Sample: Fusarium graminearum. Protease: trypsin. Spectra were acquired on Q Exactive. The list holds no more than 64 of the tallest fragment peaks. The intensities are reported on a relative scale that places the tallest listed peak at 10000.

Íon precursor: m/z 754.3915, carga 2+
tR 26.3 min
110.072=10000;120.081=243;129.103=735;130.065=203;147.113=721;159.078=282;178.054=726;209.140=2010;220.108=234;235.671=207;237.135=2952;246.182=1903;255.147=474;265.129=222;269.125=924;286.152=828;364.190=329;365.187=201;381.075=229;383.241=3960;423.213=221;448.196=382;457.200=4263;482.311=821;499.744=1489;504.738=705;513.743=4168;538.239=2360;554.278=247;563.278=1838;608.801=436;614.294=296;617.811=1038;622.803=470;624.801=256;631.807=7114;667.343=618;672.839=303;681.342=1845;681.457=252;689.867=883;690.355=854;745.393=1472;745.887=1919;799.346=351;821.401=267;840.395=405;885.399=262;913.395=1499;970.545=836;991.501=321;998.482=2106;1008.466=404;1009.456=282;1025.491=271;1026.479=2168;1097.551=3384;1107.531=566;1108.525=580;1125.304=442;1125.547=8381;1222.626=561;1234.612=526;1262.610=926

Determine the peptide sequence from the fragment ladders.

The neutral mass of the precursor (m/z 754.3915, 2+) is 1506.768 Da.

y ions, from the C-terminus, starting at water plus a proton (19.018):
y1 147.113: +128.095 = K
y2 246.182: +99.069 = V
y3 383.241: +137.059 = H
y4 482.311: +99.070 = V
y? 970.545: +488.234 = unidentified residues
y? 1222.626: +252.081 = a gap (could be D + H, in either order)
Gap between the last y ion and the whole peptide (MH+): 285.15 = a gap (could be E + R, or V + W, in either order)

Beginning at a proton (1.007), read the b ions from the N-terminus:
b2 286.152: +285.145 = a gap (could be E + R, or V + W, in either order)
b3 423.213: +137.061 = H
b4 538.239: +115.026 = D
b? 799.346: +261.107 = a gap (could be F + N, in either order)
b? 913.395: +114.049 = N
b? 1026.479: +113.084 = L/I
b? 1125.547: +99.068 = V
b? 1262.610: +137.063 = H
Taking water and the last b ion from MH+ leaves 227.16 = a gap (could be A + R, or K + V, in either order)

That gives [gap 285.145]HD[gap 261.107]NLVHVK; these steps do not settle the rest. Any L could be I.

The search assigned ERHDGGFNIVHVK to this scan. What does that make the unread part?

285.145 = ER (calculated 285.144)
261.107 = GGF (calculated 261.111)
Its calculated mass is 1506.769 Da, and the precursor gives 1506.768.

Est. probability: 99%
Ions assigned:
| m/z | ion |
|---|---|
| 110.072 | imm H |
| 120.081 | imm F |
| 129.103 | y1-H2O |
| 147.113 | y1 |
| 209.140 | int. VH-CO |
| 237.135 | int. VH |
| 246.182 | y2 |
| 269.125 | b2-NH3 |
| 286.152 | b2 |
| 383.241 | y3 |
| 423.213 | b3 |
| 448.196 | b8-H2O^2+ |
| 457.200 | b8^2+ |
| 482.311 | y4 |
| 504.738 | b9-H2O^2+ |
| 513.743 | b9^2+ |
| 538.239 | b4 |
| 563.278 | b10^2+ |
| 622.803 | b11-H2O^2+ |
| 631.807 | b11^2+ |
| 681.342 | b12^2+ |
| 689.867 | y12^2+ |
| 745.393 | prec-H2O^2+ |
| 745.887 | prec-NH3^2+ |
| 799.346 | b7 |
| 885.399 | a8 |
| 913.395 | b8 |
| 970.545 | y9 |
| 998.482 | a9 |
| 1008.466 | b9-H2O |
| 1009.456 | b9-NH3 |
| 1026.479 | b9 |
| 1097.551 | a10 |
| 1107.531 | b10-H2O |
| 1108.525 | b10-NH3 |
| 1125.547 | b10 |
| 1222.626 | y11 |
| 1234.612 | a11 |
| 1262.610 | b11 |